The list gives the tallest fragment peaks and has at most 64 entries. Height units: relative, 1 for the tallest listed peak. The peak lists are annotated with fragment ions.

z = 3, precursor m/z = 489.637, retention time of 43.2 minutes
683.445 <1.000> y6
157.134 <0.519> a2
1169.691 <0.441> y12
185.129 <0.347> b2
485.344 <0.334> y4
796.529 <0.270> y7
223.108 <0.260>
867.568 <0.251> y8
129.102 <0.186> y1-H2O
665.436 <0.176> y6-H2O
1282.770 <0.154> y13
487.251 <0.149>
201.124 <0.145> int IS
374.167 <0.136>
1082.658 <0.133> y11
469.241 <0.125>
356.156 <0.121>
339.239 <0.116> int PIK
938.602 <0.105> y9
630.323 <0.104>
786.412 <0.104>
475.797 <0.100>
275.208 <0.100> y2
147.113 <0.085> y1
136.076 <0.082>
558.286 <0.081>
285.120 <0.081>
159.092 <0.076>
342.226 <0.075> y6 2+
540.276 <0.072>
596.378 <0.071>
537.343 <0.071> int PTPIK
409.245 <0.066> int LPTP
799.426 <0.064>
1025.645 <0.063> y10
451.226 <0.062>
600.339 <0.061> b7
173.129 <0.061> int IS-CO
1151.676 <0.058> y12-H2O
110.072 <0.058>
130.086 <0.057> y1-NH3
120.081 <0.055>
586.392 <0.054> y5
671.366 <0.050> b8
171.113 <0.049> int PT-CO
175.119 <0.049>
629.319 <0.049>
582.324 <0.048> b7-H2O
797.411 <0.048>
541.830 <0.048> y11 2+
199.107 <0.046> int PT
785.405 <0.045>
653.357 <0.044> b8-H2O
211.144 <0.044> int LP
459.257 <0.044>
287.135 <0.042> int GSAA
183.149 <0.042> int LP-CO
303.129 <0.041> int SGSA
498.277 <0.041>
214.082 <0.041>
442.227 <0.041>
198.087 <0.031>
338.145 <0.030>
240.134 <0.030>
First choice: LAISGSAALPTPIKK
Probability: 0.99
Mods: none; Chemical formula: C67H119N17O19; Bond coverage: 12 of 14; Protein's organism: Sordaria macrospora; Observed mass: 1465.889 Da

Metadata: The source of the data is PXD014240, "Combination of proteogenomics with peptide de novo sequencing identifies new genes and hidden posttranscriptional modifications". organism=Sordaria macrospora. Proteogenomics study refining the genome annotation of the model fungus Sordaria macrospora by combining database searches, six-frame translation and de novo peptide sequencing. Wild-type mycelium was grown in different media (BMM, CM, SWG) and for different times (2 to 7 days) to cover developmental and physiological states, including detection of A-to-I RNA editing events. The sample: strain: R19027 (wild type); genotype: wild type; genome: PRJNA391581; material: mycelium; time: 7 days; medium: BMM liquid medium; method: trypsin digestion, pH 8. The digest was prepared with trypsin.